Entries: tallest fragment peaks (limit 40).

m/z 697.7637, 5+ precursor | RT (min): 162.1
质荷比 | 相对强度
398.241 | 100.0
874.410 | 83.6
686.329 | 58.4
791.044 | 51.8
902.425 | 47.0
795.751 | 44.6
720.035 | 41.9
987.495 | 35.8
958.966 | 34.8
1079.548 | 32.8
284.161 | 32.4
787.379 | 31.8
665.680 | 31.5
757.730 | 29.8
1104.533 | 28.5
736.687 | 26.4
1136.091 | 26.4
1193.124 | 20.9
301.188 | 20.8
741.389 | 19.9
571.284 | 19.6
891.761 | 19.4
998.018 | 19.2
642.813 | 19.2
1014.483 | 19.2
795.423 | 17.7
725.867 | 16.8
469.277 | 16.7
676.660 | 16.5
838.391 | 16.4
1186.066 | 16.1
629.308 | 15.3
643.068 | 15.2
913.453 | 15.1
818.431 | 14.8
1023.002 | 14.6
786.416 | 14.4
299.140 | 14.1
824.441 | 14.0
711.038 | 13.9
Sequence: NIASMVRPGGLLVIDHRNYDYILSTGC(cam)APPGK, 0.90
Modified residues: carbamidomethylation on C27
Molecular formula: C153H246N44O45S2
Precursor error: +1.9 ppm
Matched intensity: 41%
Protein: Glycine N-methyltransferase (Gnmt, Q9QXF8)
Protein positions: 160-191
Observed mass: 3483.782 Da
What each peak is: y3-NH3 = 284.161; y3 = 301.188; y4 = 398.241; y5 = 469.277; y6 = 629.308; y7 = 686.329; b20+++ = 741.389; y8 = 787.379; b21+++ = 795.751; y9 = 874.410; y10 = 987.495

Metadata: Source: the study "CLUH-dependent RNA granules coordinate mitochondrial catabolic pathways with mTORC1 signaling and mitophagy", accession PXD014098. The sample was taken from Mus musculus. Conditions of this sample: material: primary hepatocytes; genotype: liver-specific Cluh knockout. Protease for the digest: trypsin. For these measurements the instrument was Q Exactive and fragmentation was done by HCD.